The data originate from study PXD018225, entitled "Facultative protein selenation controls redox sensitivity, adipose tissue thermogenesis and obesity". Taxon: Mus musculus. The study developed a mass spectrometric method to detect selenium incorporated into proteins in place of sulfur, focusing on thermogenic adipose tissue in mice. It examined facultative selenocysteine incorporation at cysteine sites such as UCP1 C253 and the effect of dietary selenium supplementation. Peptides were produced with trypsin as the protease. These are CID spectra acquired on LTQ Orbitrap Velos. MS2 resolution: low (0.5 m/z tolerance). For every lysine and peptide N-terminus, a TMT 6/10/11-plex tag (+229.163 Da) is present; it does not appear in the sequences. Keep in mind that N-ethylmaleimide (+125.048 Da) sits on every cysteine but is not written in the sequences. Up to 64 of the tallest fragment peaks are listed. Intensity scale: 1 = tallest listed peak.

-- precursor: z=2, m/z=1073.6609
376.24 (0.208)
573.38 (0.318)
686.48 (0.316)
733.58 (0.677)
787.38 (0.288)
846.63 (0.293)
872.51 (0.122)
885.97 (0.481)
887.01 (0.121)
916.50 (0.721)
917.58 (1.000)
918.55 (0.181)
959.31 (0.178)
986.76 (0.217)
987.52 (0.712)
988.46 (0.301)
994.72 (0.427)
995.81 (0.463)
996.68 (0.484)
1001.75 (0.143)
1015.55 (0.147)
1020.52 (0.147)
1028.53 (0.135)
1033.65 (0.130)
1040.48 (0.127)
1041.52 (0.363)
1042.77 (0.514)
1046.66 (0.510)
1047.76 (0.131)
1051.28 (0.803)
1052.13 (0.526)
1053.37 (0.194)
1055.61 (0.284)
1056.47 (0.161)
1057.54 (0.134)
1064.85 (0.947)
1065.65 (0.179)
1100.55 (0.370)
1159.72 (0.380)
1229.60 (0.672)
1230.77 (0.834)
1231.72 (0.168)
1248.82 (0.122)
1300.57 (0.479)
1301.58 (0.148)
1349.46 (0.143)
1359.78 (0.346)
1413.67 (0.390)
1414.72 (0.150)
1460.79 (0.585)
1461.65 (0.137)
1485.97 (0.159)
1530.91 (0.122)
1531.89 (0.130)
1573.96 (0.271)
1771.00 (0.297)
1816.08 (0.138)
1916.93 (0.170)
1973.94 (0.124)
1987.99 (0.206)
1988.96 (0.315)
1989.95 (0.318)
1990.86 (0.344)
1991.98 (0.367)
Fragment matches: y1 +K 376.24, y2 +K 733.58, y3 +I 846.63, y4 +A 917.58, y5 +E 1046.66, y6 +L 1159.72, y7 +A 1230.77, y8 +E 1359.78, y9 +T 1460.79, y10 +L 1573.96, y12 +NQ 1816.08, b3 +TNQ 573.38, b4 +L 686.48, b5 +T 787.38, b6 +E 916.50, b7 +A 987.52, b8 +L 1100.55, b9 +E 1229.60, b10 +A 1300.57, b11 +I 1413.67, b12 +K 1771.00, b12^2 885.97, prec-18^2 1064.85, y4 M+1 918.55, b7 M+1 988.46, y5 M+1 1047.76, y7 M+1 1231.72, b10 M+1 1301.58, b11 M+1 1414.72, y9 M+1 1461.65
First choice: TNQLTEALEAIKK
Conf.: 99%
Error: +4.4 ppm
Bond coverage: 11 of 12
Observed mass: 2145.307 Da
Order not fixed by the main ion series: N2-Q3